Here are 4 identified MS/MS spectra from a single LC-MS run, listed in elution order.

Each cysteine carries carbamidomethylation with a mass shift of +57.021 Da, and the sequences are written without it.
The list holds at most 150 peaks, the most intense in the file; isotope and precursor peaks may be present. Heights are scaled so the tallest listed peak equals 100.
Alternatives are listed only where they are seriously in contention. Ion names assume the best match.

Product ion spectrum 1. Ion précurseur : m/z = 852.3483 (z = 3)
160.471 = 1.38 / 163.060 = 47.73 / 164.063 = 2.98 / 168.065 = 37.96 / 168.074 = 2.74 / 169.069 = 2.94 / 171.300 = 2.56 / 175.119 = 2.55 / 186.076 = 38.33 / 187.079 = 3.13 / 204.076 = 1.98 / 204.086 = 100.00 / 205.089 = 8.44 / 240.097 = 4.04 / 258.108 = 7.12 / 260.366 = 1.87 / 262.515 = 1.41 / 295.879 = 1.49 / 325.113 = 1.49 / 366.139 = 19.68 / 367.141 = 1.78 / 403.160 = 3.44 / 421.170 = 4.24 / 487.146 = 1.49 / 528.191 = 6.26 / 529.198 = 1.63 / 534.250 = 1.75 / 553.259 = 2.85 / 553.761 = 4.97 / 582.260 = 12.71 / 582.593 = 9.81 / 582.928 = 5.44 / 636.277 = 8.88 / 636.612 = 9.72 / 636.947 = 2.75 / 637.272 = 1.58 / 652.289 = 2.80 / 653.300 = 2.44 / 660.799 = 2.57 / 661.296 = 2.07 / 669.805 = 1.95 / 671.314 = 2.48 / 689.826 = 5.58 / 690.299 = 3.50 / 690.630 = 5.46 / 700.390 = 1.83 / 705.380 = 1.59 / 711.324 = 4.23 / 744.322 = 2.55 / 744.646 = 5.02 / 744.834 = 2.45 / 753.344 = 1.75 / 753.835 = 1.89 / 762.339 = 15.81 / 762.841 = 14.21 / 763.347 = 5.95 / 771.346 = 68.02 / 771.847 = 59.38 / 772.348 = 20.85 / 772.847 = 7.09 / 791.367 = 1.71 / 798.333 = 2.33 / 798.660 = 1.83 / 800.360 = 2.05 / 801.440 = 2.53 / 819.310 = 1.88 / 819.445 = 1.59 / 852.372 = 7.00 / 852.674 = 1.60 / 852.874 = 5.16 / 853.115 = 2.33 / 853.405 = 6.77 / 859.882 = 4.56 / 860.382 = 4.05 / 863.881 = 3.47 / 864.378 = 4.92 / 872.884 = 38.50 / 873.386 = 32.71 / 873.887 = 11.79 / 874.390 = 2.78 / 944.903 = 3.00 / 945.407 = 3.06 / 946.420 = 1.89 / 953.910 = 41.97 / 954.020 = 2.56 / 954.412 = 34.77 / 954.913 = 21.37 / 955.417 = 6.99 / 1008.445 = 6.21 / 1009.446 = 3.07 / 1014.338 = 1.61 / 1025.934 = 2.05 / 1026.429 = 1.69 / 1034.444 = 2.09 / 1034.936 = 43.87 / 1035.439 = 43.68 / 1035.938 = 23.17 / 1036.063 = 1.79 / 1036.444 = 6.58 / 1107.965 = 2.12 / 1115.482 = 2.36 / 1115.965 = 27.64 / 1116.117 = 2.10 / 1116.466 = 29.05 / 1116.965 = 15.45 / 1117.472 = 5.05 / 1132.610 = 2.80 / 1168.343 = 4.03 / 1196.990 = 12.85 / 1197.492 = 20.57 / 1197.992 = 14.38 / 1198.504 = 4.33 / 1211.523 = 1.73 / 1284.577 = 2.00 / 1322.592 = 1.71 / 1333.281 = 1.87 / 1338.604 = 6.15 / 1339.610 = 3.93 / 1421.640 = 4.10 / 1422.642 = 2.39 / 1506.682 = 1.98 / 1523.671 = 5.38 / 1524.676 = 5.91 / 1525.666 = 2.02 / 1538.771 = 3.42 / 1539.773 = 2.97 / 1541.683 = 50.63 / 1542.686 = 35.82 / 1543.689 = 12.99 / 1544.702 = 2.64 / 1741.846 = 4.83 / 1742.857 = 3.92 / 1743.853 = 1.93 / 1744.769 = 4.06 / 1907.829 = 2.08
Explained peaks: 175.119: y1 +R; 258.108: b2 +EQ; 421.170: b3 +Y; 534.250: b4 +I; 671.314: b5 +H; 800.360: b6 +E; 240.097: b2-H2O; 403.160: b3-H2O; 168.065: HexNAc-2H2O; 186.076: HexNAc-H2O; 204.086: HexNAc; 366.139: HexHexNAc; 528.191: Hex2HexNAc; 582.260: Y2³⁺; 636.277: Y3³⁺; 669.805: Y0²⁺; 690.299: Y4³⁺; 771.346: Y1²⁺; 872.884: Y2²⁺; 953.910: Y3²⁺; 1034.936: Y4²⁺; 1115.965: Y5²⁺; 1338.604: Y0; 1541.683: Y1; 1744.769: Y2; 169.069: HexNAc-2H2O 13C; 187.079: HexNAc-H2O 13C; 205.089: HexNAc 13C; 367.141: HexHexNAc 13C; 529.198: Hex2HexNAc 13C; 582.593: Y2³⁺ 13C; 582.928: Y2³⁺ 13C2; 636.612: Y3³⁺ 13C; 636.947: Y3³⁺ 13C2; 690.630: Y4³⁺ 13C; 771.847: Y1²⁺ 13C; 772.348: Y1²⁺ 13C2; 772.847: Y1²⁺ 13C3; 873.386: Y2²⁺ 13C; 873.887: Y2²⁺ 13C2; 874.390: Y2²⁺ 13C3; 954.412: Y3²⁺ 13C; 954.913: Y3²⁺ 13C2; 955.417: Y3²⁺ 13C3; 1035.439: Y4²⁺ 13C; 1035.938: Y4²⁺ 13C2; 1036.444: Y4²⁺ 13C3; 1116.466: Y5²⁺ 13C; 1116.965: Y5²⁺ 13C2; 1117.472: Y5²⁺ 13C3; 1339.610: Y0 13C; 1542.686: Y1 13C; 1543.689: Y1 13C2; 1544.702: Y1 13C3
Top candidate: EQYIHEN(+1216.42)YSR, probability 0.90
Calculated mass: 2554.0229 Da; Bonds covered: 6 of 9; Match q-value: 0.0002; Residues whose order the peaks leave open: E1-Q2, N7-S9

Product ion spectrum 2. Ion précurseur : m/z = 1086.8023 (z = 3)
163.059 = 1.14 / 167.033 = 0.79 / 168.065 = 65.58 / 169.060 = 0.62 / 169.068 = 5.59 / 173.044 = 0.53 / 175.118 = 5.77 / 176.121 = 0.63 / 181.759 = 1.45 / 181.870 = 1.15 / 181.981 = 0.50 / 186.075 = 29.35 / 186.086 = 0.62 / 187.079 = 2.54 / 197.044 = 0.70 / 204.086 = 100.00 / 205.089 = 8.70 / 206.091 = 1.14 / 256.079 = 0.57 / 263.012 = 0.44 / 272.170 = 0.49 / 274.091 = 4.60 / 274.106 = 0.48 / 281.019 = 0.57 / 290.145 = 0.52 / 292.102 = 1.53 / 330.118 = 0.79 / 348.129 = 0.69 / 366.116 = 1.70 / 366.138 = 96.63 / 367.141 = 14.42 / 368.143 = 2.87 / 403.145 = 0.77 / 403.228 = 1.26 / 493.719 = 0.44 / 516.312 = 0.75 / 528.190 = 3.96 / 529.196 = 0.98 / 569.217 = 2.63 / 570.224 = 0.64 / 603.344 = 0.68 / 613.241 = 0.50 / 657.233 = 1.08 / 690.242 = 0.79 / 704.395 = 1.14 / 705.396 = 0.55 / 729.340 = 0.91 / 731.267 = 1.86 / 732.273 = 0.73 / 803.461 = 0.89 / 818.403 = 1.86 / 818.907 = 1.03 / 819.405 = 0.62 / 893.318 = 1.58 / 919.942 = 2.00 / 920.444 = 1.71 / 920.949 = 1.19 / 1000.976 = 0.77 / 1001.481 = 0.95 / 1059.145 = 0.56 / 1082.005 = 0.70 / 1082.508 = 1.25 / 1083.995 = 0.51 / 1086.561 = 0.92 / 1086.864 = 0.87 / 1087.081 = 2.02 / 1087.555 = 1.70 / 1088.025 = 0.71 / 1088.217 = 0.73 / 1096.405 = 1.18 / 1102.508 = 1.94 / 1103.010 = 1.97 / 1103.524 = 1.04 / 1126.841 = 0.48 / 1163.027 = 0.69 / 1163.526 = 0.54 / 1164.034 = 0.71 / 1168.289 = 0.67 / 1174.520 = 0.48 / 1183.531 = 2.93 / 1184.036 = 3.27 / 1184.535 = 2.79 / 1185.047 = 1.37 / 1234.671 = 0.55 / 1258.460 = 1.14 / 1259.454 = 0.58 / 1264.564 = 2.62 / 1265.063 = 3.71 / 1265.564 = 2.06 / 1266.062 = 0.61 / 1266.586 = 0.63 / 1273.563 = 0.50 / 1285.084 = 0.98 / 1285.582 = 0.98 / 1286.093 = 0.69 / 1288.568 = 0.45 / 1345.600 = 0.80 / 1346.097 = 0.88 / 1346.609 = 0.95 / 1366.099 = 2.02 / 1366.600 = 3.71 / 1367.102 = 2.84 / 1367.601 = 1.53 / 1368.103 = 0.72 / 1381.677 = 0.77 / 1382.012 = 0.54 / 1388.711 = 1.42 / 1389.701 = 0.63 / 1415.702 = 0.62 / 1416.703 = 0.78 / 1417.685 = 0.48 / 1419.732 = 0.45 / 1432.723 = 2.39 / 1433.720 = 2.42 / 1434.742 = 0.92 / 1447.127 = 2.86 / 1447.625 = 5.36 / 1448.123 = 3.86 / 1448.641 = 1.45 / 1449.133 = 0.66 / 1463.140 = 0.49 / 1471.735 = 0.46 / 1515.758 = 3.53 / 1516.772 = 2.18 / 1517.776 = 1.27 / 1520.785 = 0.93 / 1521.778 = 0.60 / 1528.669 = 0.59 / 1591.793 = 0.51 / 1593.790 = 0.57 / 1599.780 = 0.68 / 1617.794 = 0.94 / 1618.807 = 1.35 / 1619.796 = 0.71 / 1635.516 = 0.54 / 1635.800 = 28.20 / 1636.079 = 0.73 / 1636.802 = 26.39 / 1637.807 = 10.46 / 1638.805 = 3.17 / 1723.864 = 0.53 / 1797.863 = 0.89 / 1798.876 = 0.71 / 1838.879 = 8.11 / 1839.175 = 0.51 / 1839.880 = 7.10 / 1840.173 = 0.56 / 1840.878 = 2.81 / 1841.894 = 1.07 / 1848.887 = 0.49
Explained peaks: 175.118: y1 +R; 403.228: y3 +LD; 704.395: y6 +TSI; 168.065: HexNAc-2H2O; 186.075: HexNAc-H2O; 204.086: HexNAc; 366.138: HexHexNAc; 528.190: Hex2HexNAc; 818.403: Y1²⁺; 919.942: Y2²⁺; 1432.723: Y0; 1635.800: Y1; 1838.879: Y2; 169.068: HexNAc-2H2O 13C; 176.121: y1 13C; 187.079: HexNAc-H2O 13C; 205.089: HexNAc 13C; 206.091: HexNAc 13C2; 367.141: HexHexNAc 13C; 368.143: HexHexNAc 13C2; 529.196: Hex2HexNAc 13C; 705.396: y6 13C; 818.907: Y1²⁺ 13C; 819.405: Y1²⁺ 13C2; 920.444: Y2²⁺ 13C; 920.949: Y2²⁺ 13C2; 1433.720: Y0 13C; 1636.802: Y1 13C; 1637.807: Y1 13C2; 1638.805: Y1 13C3; 1839.880: Y2 13C; 1840.878: Y2 13C2; 1841.894: Y2 13C3
Top candidate: DTGELNVTSILDR carrying about 1826 Da of N-glycan of unsettled composition, probability 0.90

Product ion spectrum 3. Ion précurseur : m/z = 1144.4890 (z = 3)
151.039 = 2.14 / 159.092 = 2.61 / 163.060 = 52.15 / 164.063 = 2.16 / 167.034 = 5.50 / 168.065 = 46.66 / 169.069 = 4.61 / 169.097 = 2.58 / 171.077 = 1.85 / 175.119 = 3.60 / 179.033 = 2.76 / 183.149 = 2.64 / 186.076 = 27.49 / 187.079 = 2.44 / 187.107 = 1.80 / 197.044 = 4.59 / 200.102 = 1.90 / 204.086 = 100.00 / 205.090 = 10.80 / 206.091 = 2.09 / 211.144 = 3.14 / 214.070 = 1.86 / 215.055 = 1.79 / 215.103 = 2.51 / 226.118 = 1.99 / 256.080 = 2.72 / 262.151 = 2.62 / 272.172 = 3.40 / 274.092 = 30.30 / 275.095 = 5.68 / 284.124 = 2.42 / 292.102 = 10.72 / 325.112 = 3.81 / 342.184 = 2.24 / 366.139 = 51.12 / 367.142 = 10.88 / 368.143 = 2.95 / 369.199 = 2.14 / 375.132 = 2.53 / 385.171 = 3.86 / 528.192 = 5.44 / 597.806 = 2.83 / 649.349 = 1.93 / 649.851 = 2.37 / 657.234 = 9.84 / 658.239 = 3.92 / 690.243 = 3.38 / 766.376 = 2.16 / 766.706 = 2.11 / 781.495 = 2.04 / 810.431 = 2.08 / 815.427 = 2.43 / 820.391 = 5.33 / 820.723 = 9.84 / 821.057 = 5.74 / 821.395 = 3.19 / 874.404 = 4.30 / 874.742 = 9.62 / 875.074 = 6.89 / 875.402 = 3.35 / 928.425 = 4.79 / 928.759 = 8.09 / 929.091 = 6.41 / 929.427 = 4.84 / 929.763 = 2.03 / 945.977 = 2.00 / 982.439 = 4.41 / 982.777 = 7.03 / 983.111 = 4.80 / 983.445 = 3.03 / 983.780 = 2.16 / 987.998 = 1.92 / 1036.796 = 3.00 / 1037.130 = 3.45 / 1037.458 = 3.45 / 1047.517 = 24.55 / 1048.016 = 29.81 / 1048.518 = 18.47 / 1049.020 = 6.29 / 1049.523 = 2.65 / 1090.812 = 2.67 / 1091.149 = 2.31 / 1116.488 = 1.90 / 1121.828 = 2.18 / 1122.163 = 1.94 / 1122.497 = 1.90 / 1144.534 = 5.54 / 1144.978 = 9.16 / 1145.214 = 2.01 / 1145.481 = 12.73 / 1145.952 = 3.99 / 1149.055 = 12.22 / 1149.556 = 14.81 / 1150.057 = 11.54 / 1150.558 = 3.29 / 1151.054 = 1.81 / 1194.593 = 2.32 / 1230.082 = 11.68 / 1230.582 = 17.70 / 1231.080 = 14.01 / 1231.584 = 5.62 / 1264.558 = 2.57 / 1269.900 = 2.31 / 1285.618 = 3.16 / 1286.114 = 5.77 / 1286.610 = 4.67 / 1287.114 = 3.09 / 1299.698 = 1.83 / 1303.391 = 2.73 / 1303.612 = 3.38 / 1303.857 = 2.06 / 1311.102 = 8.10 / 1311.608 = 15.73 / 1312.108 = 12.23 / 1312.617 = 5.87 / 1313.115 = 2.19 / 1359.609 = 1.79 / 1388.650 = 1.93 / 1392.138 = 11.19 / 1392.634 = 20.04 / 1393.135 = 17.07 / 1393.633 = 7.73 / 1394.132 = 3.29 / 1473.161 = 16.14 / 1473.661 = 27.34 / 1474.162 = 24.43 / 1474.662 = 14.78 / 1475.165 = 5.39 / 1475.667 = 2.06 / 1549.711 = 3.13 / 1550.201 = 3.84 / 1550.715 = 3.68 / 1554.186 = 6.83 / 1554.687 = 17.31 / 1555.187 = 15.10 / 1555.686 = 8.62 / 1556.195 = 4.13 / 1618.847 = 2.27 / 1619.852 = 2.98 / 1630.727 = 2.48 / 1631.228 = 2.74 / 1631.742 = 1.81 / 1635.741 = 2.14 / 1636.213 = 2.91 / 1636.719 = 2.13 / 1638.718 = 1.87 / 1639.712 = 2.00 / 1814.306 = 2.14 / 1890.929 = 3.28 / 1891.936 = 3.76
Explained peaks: 215.103: b2 +VD; 375.132: b3 +C; 187.107: a2; 168.065: HexNAc-2H2O; 186.076: HexNAc-H2O; 204.086: HexNAc; 366.139: HexHexNAc; 528.192: Hex2HexNAc; 766.376: Y2³⁺; 820.391: Y3³⁺; 874.404: Y4³⁺; 928.425: Y5³⁺; 945.977: Y0²⁺; 1047.517: Y1²⁺; 1149.055: Y2²⁺; 1230.082: Y3²⁺; 1311.102: Y4²⁺; 1392.138: Y5²⁺; 183.149: int. PL-CO; 211.144: int. PL; 342.184: int. PLM; 169.069: HexNAc-2H2O 13C; 187.079: HexNAc-H2O 13C; 205.090: HexNAc 13C; 206.091: HexNAc 13C2; 367.142: HexHexNAc 13C; 368.143: HexHexNAc 13C2; 766.706: Y2³⁺ 13C; 820.723: Y3³⁺ 13C; 821.057: Y3³⁺ 13C2; 821.395: Y3³⁺ 13C3; 874.742: Y4³⁺ 13C; 875.074: Y4³⁺ 13C2; 875.402: Y4³⁺ 13C3; 928.759: Y5³⁺ 13C; 929.091: Y5³⁺ 13C2; 929.427: Y5³⁺ 13C3; 1048.016: Y1²⁺ 13C; 1048.518: Y1²⁺ 13C2; 1049.020: Y1²⁺ 13C3; 1149.556: Y2²⁺ 13C; 1150.057: Y2²⁺ 13C2; 1150.558: Y2²⁺ 13C3; 1230.582: Y3²⁺ 13C; 1231.080: Y3²⁺ 13C2; 1231.584: Y3²⁺ 13C3; 1311.608: Y4²⁺ 13C; 1312.108: Y4²⁺ 13C2; 1312.617: Y4²⁺ 13C3; 1392.634: Y5²⁺ 13C; 1393.135: Y5²⁺ 13C2; 1393.633: Y5²⁺ 13C3
Top candidate: VDCTPLMYSLVHNLTK plus an N-glycan near 1541 Da; its composition is open, probability 0.90

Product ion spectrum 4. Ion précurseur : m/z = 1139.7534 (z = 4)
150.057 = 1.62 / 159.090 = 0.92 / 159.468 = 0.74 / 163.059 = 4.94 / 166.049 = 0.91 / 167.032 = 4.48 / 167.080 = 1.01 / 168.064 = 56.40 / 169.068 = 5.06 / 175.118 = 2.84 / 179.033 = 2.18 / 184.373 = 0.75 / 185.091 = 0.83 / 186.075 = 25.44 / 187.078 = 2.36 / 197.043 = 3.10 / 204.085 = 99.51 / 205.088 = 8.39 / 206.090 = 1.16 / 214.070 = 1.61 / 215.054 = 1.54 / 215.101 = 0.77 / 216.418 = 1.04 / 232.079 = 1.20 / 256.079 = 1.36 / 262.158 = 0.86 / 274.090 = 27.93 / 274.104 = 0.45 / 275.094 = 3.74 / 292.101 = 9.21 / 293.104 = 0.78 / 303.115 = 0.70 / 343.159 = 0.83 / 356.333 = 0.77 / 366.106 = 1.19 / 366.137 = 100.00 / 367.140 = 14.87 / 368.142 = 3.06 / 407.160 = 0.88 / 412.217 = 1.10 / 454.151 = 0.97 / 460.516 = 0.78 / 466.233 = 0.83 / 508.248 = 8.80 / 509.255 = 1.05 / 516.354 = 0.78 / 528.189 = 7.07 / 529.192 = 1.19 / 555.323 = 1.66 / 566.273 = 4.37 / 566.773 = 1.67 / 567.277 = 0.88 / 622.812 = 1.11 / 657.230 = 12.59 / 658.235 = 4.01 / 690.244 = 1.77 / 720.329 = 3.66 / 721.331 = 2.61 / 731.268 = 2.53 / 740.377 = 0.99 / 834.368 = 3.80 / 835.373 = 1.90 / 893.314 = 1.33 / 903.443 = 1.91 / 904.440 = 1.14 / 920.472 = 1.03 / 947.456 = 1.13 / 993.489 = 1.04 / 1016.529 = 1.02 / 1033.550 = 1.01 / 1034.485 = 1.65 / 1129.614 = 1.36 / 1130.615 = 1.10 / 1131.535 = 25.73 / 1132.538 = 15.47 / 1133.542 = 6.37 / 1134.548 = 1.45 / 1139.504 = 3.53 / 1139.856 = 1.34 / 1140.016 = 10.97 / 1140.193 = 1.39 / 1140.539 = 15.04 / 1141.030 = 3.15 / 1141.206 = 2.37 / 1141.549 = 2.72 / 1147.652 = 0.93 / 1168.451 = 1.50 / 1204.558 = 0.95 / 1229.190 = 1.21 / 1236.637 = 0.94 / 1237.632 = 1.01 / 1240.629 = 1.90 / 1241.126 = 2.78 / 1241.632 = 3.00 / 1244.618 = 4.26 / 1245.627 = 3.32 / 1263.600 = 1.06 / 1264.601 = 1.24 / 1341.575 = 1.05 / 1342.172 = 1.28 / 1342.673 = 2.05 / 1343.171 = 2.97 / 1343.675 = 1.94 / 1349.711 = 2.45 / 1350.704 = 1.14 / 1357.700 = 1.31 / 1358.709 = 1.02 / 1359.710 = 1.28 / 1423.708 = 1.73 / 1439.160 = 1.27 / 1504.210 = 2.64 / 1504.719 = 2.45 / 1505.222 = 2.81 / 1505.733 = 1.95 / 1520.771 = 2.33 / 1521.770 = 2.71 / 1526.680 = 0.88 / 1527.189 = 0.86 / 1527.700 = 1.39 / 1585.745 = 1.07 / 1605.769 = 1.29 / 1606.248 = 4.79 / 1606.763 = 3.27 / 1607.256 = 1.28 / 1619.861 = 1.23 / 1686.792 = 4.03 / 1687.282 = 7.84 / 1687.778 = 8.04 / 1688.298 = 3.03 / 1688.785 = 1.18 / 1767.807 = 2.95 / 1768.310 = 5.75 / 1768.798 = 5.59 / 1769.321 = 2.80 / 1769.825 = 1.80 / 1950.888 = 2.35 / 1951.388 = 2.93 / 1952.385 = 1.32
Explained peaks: 175.118: y1 +R; 508.248: y4 +GFE; 720.329: y6 +PD; 834.368: y7 +N; 947.456: y8 +L; 1034.485: y9 +S; 1131.535: y10 +P; 566.273: y10²⁺; 1244.618: y11 +L; 622.812: y11²⁺; 1357.700: y12 +L; 1520.771: y13 +Y; 920.472: b8; 1033.550: b9 +L; 903.443: b8-NH3; 1016.529: b9-NH3; 1129.614: b10-NH3; 168.064: HexNAc-2H2O; 186.075: HexNAc-H2O; 204.085: HexNAc; 274.090: NeuAc-H2O; 292.101: NeuAc; 366.137: HexHexNAc; 528.189: Hex2HexNAc; 657.230: HexHexNAcNeuAc; 1240.629: Y1²⁺; 1342.172: Y2²⁺; 1504.210: Y4²⁺; 167.080: int. PS-H2O; 185.091: int. PS; 215.101: int. DV; 412.217: int. PSLN; 169.068: HexNAc-2H2O 13C; 187.078: HexNAc-H2O 13C; 205.088: HexNAc 13C; 206.090: HexNAc 13C2; 275.094: NeuAc-H2O 13C; 293.104: NeuAc 13C; 367.140: HexHexNAc 13C; 368.142: HexHexNAc 13C2; 509.255: y4 13C; 529.192: Hex2HexNAc 13C; 566.773: y10²⁺ 13C; 567.277: y10²⁺ 13C2; 658.235: HexHexNAcNeuAc 13C; 721.331: y6 13C; 835.373: y7 13C; 904.440: b8-NH3 13C; 1130.615: b10-NH3 13C; 1132.538: y10 13C; 1133.542: y10 13C2; 1134.548: y10 13C3; 1241.126: Y1²⁺ 13C; 1241.632: Y1²⁺ 13C2; 1245.627: y11 13C; 1342.673: Y2²⁺ 13C; 1343.171: Y2²⁺ 13C2; 1343.675: Y2²⁺ 13C3; 1358.709: y12 13C; 1359.710: y12 13C2; 1504.719: Y4²⁺ 13C; 1505.222: Y4²⁺ 13C2; 1505.733: Y4²⁺ 13C3; 1521.770: y13 13C
Top candidate: LLN(+2278.81)TTDVYLLPSLNPDGFER, probability 0.90
Calculated mass: 4554.9781 Da; Bonds covered: 10 of 19; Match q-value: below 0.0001; Residues whose order the peaks leave open: L1-V7, P15-D16, G17-E19

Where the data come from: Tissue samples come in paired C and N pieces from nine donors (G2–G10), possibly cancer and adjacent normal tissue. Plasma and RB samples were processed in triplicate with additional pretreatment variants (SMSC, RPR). The protease here was trypsin. Fragmentation by HCD.